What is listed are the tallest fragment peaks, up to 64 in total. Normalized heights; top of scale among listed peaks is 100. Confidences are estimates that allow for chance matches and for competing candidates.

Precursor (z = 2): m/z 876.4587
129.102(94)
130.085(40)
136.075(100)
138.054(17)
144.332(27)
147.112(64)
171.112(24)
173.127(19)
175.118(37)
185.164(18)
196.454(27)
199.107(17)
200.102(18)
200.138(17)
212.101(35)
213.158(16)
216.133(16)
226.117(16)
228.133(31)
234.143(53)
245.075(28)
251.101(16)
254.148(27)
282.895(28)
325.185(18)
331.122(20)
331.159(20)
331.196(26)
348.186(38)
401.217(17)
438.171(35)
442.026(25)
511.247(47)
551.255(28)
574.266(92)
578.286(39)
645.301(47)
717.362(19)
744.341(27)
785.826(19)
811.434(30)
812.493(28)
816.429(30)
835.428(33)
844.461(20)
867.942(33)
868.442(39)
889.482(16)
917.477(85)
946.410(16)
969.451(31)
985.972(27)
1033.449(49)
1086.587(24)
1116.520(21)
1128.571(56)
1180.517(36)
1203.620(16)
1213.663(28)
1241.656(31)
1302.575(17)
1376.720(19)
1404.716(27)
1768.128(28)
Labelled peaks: 147.112 = y1 +K, 234.143 = y2 +S, 348.186 = y3 +N, 511.247 = y4 +Y, 835.428 = y7 +PNI, 717.362 = b6, 816.429 = b7 +V, 917.477 = b8 +T, 1128.571 = b10 +PN, 1241.656 = b11 +I, 1404.716 = b12 +Y, 129.102 = y1-H2O, 130.085 = y1-NH3, 216.133 = y2-H2O, 331.159 = y3-NH3, 889.482 = a8, 1213.663 = a11, 1376.720 = a12, 867.942 = p-NH3++, 325.185 = internal PNI, 136.075 = immonium Y, 868.442 = p-NH3++ M+1
Best candidate: RGFQEVVTPNIYNSK (confident)
Mods: none
Chemical formula: C78H122N22O24
Error: +1.5 ppm
Cleavages seen: 8 of 14
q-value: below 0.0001
From protein: threonine--tRNA ligase (TARS1, A0A671XAR7)
Order taken from the database: R1-V6, P9-N10

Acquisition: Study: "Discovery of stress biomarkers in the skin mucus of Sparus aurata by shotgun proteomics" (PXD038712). Source species: Sparus aurata. Conditions of this sample: material: skin mucus; treatment: hypoxia. Enzyme: trypsin. For these measurements the instrument was Q Exactive.